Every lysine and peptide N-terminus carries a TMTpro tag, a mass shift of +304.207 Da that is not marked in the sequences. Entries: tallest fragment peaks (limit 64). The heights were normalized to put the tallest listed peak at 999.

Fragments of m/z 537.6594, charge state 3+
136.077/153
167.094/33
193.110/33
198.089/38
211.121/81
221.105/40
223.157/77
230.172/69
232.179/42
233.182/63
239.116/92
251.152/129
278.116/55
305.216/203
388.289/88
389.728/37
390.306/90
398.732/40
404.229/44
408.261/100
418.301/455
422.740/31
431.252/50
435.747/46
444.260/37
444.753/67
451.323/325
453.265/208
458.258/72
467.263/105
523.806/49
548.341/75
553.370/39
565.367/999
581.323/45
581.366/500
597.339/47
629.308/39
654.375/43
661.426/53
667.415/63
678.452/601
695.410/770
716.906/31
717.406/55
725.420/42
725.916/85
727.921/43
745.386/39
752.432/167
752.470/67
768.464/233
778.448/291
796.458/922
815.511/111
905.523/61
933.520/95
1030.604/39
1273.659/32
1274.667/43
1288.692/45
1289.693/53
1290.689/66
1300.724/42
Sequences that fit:
1. LYNTHLNK (confidence 99%)
Molecular formula: C61[13C]14H121N15[15N]4O19
Theoretical neutral mass: 1609.9437 Da
Precursor error: +7.8 ppm
Matched intensity: 79%
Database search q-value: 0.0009
Protein match: Unconventional myosin-Va (Myo5a, Q99104)
Organism: Mus musculus
Observed mass: 1609.956 Da
Order not shown by the fragments: none
Annotation: 136.077 immonium Y; 211.121 int(TH-CO); 221.105 int(TH-H2O); 223.157 int(HL-CO); 239.116 int(TH); 251.152 int(HL); 278.116 int(YN); 305.216 cleaved tag; 390.306 a1+; 408.261 y4++; 418.301 b1+; 451.323 y1+; 458.258 b5-H2O++; 467.263 b5++; 523.806 b6++; 548.341 y2-NH3+; 553.370 a2+; 565.367 y2+; 581.366 b2+; 597.339 y7++; 661.426 y3-NH3+; 667.415 a3+; 678.452 y3+; 695.410 b3+; 768.464 a4+; 778.448 b4-H2O+; 796.458 b4+; 815.511 y4+; 905.523 a5+; 933.520 b5+; 1030.604 y6+

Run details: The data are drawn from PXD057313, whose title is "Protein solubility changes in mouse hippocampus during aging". The biological material was derived from Mus musculus. Recorded for this sample: run type: fraction series; material: hippocampus; fraction: 14. Peptides were generated by digestion with trypsin. Run on Orbitrap Exploris 480, fragmented with HCD.